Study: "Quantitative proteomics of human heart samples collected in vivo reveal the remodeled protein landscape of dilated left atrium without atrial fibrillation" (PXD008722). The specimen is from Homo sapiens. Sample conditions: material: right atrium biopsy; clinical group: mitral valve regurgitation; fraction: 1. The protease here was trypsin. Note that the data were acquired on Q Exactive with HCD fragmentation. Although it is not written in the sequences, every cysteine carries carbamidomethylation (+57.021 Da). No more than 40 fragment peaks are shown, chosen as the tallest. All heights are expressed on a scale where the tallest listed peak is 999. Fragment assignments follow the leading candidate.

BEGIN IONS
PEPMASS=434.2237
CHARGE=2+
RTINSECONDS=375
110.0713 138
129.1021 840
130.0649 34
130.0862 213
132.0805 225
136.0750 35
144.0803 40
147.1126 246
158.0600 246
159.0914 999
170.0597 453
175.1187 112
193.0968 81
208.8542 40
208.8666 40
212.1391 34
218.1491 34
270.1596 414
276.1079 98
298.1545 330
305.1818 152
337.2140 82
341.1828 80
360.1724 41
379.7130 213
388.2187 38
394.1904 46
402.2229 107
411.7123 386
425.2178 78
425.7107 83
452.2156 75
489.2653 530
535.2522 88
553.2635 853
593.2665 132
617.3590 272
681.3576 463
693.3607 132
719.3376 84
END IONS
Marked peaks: y1 = 147.1126 | y2 = 218.1491 | y3 = 305.1818 | y4 = 452.2156 | y5 = 553.2635 | y6 = 681.3576 | y6(2+) = 341.1828 | y1-H2O = 129.1021 | y1-NH3 = 130.0862 | y4-CH4SO = 388.2187 | y5-CH4SO = 489.2653 | y5-H2O = 535.2522 | y6-CH4SO = 617.3590 | b2-NH3 = 298.1545 | precursor-CH4SO(2+) = 402.2229 | precursor-H2O(2+) = 425.2178 | precursor-NH3(2+) = 425.7107 | imm(W) = 159.0914
Candidates, best first:
#1 WKTM[Oxidation]SAK - 99%
Modifications: oxidation on M4
Elemental formula: C38H62N10O11S
Precursor error: +0.9 ppm
Backbone bonds with an ion: 6 of 6
Order taken from the database: none